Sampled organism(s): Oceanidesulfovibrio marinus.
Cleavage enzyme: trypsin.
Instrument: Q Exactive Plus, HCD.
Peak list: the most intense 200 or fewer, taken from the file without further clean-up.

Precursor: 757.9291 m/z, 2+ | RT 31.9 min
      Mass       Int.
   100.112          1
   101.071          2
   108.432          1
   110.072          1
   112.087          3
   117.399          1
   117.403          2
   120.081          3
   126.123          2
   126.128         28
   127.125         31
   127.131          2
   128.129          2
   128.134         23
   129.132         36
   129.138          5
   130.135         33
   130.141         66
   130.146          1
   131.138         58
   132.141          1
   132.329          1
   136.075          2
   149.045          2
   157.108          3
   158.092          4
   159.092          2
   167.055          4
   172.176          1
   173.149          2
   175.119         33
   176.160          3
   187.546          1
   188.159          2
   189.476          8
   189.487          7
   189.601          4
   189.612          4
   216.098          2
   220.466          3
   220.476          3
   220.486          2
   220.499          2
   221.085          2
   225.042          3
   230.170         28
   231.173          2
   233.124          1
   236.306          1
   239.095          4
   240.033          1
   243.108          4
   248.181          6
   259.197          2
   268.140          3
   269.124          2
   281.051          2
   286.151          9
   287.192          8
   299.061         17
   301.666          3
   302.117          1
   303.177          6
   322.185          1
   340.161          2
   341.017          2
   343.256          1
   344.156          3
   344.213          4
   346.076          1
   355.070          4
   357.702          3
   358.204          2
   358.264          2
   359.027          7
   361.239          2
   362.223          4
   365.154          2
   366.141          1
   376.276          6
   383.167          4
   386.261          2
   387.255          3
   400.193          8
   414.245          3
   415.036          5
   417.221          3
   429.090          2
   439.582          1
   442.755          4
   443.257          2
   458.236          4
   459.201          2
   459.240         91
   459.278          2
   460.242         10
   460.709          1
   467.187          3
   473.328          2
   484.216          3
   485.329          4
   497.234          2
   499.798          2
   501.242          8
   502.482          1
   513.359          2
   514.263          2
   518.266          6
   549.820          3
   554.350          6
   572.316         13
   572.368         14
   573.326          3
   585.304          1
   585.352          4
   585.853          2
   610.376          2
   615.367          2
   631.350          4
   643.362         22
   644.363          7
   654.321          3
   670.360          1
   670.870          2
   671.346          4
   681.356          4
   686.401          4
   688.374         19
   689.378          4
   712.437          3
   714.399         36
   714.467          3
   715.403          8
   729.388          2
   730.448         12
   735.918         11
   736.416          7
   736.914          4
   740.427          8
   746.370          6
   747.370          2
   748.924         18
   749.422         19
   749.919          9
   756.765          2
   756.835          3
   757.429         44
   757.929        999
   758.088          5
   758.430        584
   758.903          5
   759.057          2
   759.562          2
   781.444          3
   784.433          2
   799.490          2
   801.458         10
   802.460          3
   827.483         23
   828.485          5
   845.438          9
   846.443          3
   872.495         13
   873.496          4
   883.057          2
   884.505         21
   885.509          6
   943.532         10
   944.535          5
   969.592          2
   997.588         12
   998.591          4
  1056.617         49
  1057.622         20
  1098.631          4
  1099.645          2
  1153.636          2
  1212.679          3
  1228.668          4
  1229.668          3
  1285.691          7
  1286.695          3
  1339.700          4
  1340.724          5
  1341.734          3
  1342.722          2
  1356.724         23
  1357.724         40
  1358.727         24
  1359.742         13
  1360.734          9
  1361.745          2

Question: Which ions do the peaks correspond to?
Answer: [(175.12, "y_1 +R"), (303.18, "y_2 +Q"), (417.22, "y_3 +N"), (518.27, "y_4 +T"), (631.35, "y_5 +I"), (688.37, "y_6 +G"), (801.46, "y_7 +I"), (872.50, "y_8 +A"), (943.53, "y_9 +A"), (1056.62, "y_10 +L"), (1228.67, "y_12 +GD"), (287.19, "b_1 +[TMT6plex]-G"), (344.21, "b_2 +G"), (459.24, "b_3 +D"), (643.36, "b_5 +LA"), (714.40, "b_6 +A"), (827.48, "b_7 +I"), (884.51, "b_8 +G"), (997.59, "b_9 +I"), (1098.63, "b_10 +T"), (1212.68, "b_11 +N"), (157.11, "y_1-H2O"), (158.09, "y_1-NH3"), (286.15, "y_2-NH3"), (400.19, "y_3-NH3"), (501.24, "y_4-NH3"), (670.36, "y_6-H2O"), (671.35, "y_6-NH3"), (784.43, "y_7-NH3"), (1153.64, "y_11-H2O"), (259.20, "a_1"), (615.37, "a_5"), (686.40, "a_6"), (799.49, "a_7"), (969.59, "a_9"), (748.92, "precursor-H2O 2+"), (749.42, "precursor-NH3 2+"), (757.93, "precursor 2+"), (216.10, "int(TN)"), (243.11, "int(NQ)"), (344.16, "int(TNQ)"), (101.07, "immonium Q"), (112.09, "immonium R-NH3"), (230.17, "whole tag"), (126.12, "tag reporter"), (126.13, "tag reporter"), (127.13, "tag reporter"), (127.13, "tag reporter"), (128.13, "tag reporter"), (128.13, "tag reporter"), (129.13, "tag reporter"), (129.14, "tag reporter"), (130.14, "tag reporter"), (130.14, "tag reporter"), (130.15, "tag reporter"), (131.14, "tag reporter"), (132.14, "tag reporter iso1"), (231.17, "whole tag iso1"), (460.24, "b_3 iso1"), (644.36, "b_5 iso1"), (689.38, "y_6 iso1"), (715.40, "b_6 iso1"), (749.92, "precursor-NH3 2+ iso1"), (758.43, "precursor 2+ iso1"), (802.46, "y_7 iso1"), (828.49, "b_7 iso1"), (873.50, "y_8 iso1"), (885.51, "b_8 iso1"), (944.54, "y_9 iso1"), (998.59, "b_9 iso1"), (1057.62, "y_10 iso1"), (1229.67, "y_12 iso1")]

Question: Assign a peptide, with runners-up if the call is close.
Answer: [TMT6plex]-GGDLAAIGITNQR
Confidence: firm